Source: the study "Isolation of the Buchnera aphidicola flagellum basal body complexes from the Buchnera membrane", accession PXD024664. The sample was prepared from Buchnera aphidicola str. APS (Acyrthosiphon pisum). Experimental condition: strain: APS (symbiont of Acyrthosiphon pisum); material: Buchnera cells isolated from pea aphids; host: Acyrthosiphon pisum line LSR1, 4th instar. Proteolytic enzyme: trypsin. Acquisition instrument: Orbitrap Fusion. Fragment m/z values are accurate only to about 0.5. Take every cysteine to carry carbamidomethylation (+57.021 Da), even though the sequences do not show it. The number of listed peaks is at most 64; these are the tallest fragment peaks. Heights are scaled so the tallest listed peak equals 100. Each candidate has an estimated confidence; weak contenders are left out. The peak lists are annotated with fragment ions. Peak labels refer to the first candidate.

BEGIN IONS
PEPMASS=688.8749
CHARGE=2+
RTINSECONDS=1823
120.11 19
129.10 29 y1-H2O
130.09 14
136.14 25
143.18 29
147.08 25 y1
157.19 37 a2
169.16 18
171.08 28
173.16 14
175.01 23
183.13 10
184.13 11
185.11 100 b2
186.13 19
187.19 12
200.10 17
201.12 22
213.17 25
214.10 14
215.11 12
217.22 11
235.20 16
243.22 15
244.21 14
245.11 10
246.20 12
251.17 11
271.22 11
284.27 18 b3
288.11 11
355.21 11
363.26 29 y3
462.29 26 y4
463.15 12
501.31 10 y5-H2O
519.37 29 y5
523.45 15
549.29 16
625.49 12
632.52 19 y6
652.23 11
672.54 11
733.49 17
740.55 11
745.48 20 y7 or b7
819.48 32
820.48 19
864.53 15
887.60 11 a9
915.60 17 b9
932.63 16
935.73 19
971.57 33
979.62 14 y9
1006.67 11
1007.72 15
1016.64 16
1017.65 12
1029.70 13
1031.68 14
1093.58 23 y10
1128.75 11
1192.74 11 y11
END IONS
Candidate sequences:
#1 ALVNSM[Oxidation]IIGVSEK: secure
Chemical formula: C59H105N15O20S; Theoretical neutral mass: 1375.7381 Da; Mass error: -2.1 ppm; Explained intensity: 35%; From protein: Large ribosomal subunit protein uL6 (rplF, P57576); Neutral mass: 1375.735 Da; Stretches of unproven order: A1-L2, S5-I7, S11-E12